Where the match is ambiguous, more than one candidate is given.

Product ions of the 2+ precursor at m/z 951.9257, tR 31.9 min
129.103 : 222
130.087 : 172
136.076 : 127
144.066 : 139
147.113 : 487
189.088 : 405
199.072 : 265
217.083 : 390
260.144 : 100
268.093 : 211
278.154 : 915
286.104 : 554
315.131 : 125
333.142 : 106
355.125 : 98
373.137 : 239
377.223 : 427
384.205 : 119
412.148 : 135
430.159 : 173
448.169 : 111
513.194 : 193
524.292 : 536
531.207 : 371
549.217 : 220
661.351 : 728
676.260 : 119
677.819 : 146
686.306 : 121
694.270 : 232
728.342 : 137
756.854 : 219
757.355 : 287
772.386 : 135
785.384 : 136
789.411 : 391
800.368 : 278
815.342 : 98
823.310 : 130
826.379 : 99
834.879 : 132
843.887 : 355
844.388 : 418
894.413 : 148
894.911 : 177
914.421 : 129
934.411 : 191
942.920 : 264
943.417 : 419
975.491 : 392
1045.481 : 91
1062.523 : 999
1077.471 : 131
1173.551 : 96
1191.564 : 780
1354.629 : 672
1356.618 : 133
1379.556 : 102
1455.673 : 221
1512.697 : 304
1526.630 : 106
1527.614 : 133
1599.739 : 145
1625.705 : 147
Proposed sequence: DTSSGTYESWQHFVMK
How sure: 0.99
Mods: none | Calculated monoisotopic mass: 1901.8254 Da | Explained intensity: 86% | Bond coverage: 15 of 15 | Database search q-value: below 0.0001 | Protein: Phosphate-binding protein (pstS, Q728X5) | Protein's organism: Nitratidesulfovibrio vulgaris | Neutral mass: 1901.837 Da | Stretches of unproven order: none
Explained peaks: 147.113 y1; 278.154 y2; 377.223 y3; 524.292 y4; 661.351 y5; 789.411 y6; 975.491 y7; 1062.523 y8; 1191.564 y9; 1354.629 y10; 677.819 y10 2+; 1455.673 y11; 728.342 y11 2+; 1512.697 y12; 756.854 y12 2+; 1599.739 y13; 800.368 y13 2+; 843.887 y14 2+; 894.413 y15 2+; 217.083 b2; 448.169 b5; 549.217 b6; 1379.556 b12; 1526.630 b13; 1625.705 b14; 129.103 y1-H2O; 130.087 y1-NH3; 260.144 y2-H2O; 772.386 y6-NH3; 1173.551 y9-H2O; 834.879 y14-H2O 2+; 199.072 b2-H2O; 286.104 b3-H2O; 373.137 b4-H2O; 430.159 b5-H2O; 531.207 b6-H2O; 694.270 b7-H2O; 823.310 b8-H2O; 189.088 a2; 942.920 prec-H2O 2+; 943.417 prec-NH3 2+; 333.142 int TSSG; 384.205 int HFV; 136.076 immonium Y; 757.355 y12 2+ 13C; 844.388 y14 2+ 13C; 894.911 y15 2+ 13C

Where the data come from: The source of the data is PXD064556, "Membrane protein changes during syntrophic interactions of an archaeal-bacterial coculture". Species listed for the study: Nitratidesulfovibrio vulgaris str. Hildenborough and Methanococcus maripaludis S2. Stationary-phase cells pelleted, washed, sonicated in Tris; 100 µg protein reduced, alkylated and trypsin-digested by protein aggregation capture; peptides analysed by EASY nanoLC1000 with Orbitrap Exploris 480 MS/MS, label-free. Recorded for this sample: material: whole cells; medium: CCMA medium, anaerobic, 37 °C; time: stationary phase. Digestion enzyme: trypsin. Fragmentation was carried out by HCD, with Orbitrap Exploris 480 as the instrument.